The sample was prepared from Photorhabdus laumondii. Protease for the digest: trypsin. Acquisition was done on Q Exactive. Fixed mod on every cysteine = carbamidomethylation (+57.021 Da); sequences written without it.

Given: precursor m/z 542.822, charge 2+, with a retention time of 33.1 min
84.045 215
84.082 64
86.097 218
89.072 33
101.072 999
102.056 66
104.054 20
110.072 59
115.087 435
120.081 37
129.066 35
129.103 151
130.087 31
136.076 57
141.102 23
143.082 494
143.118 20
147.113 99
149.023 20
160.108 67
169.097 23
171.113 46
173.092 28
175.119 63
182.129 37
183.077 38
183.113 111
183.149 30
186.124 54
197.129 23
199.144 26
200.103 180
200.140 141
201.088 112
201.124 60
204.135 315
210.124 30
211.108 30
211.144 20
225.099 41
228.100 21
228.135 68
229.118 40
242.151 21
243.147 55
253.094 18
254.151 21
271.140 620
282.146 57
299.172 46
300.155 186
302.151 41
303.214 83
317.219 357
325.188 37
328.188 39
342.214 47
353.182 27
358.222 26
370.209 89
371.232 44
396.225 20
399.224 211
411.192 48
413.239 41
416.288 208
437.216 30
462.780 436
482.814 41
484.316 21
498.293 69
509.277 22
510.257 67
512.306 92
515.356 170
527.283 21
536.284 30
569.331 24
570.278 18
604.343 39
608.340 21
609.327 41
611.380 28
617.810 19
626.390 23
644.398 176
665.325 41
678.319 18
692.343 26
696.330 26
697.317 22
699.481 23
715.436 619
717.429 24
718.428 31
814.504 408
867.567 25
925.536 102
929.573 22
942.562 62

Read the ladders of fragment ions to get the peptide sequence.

A precursor at m/z 542.822 with charge 2+ means a neutral mass of 1083.629 Da.

y series, C-terminal residue first, counted from water plus a proton (19.018):
y1 147.113: +128.095 = K
y2 204.135: +57.022 = G
y3 317.219: +113.084 = L/I
y4 416.288: +99.069 = V
y5 515.356: +99.068 = V
y6 644.398: +129.042 = E
y7 715.436: +71.038 = A
y8 814.504: +99.068 = V
y9 942.562: +128.058 = Q
From the end of the y ladder to the whole peptide (MH+): 142.07 = maybe A + A

Reading the b ions from the N-terminus, with a proton (1.007) as the start:
b2 143.082: +142.075 = maybe A + A
b3 271.140: +128.058 = Q
b4 370.209: +99.069 = V

So far the sequence reads [142.075]QVAEVVLGK, with masses in place of the unread parts. Mass does not tell L from I, so L stands for either.

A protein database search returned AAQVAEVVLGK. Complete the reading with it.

Gap 142.075 -> AA (142.074)
Whole peptide: calculated 1083.629 Da, measured 1083.629.

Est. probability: 0.99
Assignments:
  84.045 imm. E-H2O
  84.082 imm. K-NH3
  86.097 imm. L/I
  101.072 imm. Q
  102.056 imm. E
  115.087 a_2
  129.103 y_1-H2O
  130.087 y_1-NH3
  143.082 b_2
  143.118 internal-VA-CO
  147.113 y_1
  171.113 internal-VA
  173.092 internal-AE-CO
  183.077 internal-AE-H2O
  186.124 y_2-H2O
  199.144 internal-VV
  200.103 internal-AQ
  200.140 internal-QV-CO
  201.088 internal-AE
  201.124 internal-EV-CO
  204.135 y_2
  211.108 internal-EV-H2O
  228.135 internal-QV
  229.118 internal-EV
  243.147 a_3
  271.140 b_3
  282.146 internal-VAE-H2O
  299.172 internal-AQV
  300.155 internal-VAE
  317.219 y_3
  328.188 internal-EVV
  342.214 a_4
  353.182 b_4-NH3
  358.222 y_7^2+
  370.209 b_4
  399.224 internal-VAEV
  416.288 y_4
  462.780 y_9-H2O^2+
  515.356 y_5
  626.390 y_6-H2O
  644.398 y_6
  715.436 y_7
  814.504 y_8
  925.536 y_9-NH3
  942.562 y_9